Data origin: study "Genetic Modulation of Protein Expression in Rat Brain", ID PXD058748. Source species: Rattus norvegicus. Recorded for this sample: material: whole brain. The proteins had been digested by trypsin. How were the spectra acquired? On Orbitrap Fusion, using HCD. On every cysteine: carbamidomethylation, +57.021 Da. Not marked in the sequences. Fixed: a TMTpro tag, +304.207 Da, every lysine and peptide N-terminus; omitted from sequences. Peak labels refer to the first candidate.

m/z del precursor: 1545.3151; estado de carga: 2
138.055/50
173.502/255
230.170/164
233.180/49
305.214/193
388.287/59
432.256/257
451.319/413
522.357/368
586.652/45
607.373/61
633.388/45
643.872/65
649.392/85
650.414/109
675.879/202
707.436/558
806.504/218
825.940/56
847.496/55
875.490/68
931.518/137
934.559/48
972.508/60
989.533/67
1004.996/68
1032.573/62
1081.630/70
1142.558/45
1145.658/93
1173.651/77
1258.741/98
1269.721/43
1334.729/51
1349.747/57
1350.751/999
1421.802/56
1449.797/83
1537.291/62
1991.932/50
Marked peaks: 451.319 = y1 +K; 522.357 = y2 +A; 650.414 = y3 +Q; 707.436 = y4 +G; 806.504 = y5 +V; 934.559 = y6 +Q; 1081.630 = y7 +F; 649.392 = b3 +TSR; 875.490 = b5 +PE; 989.533 = b6 +N; 1173.651 = b8 +AI; 1449.797 = b10 +IY; 825.940 = b12^2+ +SN; 1004.996 = b15^2+ +NED; 1142.558 = b17^2+ +FQ; 633.388 = y3-17; 972.508 = b6-17; 847.496 = a5; 1145.658 = a8; 1421.802 = a10; 305.214 = tag ion
Possible identities:
1. TSRPENAIIYSNNEDFQVGQAK | confident, 99%
Chemical formula: C122[13C]14H215N33[15N]4O44
Mass error: +2.6 ppm
Explained intensity: 51%
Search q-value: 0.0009
Precursor neutral mass: 3088.616 Da
Order taken from the database: T1-R3, P4-E5, A7-I8, I9-Y10, S11-N12, N13-D15